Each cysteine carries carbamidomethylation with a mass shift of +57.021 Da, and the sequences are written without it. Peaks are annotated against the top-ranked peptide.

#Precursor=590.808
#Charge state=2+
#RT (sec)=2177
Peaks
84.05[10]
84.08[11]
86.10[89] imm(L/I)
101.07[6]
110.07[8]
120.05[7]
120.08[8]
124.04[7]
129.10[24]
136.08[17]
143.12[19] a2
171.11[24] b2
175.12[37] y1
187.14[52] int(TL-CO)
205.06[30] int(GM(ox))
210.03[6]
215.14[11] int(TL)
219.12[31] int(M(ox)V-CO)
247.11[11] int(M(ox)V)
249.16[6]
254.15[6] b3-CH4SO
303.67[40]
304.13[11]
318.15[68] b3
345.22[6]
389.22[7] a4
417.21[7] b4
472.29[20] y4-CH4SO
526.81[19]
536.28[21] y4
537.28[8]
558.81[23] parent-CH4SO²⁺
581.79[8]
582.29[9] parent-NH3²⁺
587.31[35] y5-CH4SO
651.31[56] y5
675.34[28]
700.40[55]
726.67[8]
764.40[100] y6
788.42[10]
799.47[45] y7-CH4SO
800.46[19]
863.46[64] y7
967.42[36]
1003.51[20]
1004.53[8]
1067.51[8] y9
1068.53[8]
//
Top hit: LGM(ox)VLDM(ox)TLR
Match confidence: 0.99
Modified residues: oxidation on M3 and oxidation on M7
Elemental formula: C49H89N13O16S2
Theoretical neutral mass: 1179.5992 Da
Explained intensity: 66%
Bond coverage: 7 of 9
Order not shown by the fragments: M7-L9

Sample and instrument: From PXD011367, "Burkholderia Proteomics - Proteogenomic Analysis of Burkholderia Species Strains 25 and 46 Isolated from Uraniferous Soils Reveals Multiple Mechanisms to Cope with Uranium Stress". Sample origin: Burkholderia sp. H5.7(2011). Recorded for this sample: strain: SRS-46; genome: SAMN08567954; material: cells; treatment: uranyl nitrate; dose: 1000 µM uranium; time: 1 day; medium: 4 M medium with 0.04% yeast extract. Digestion protease: trypsin. Measured on Q Exactive.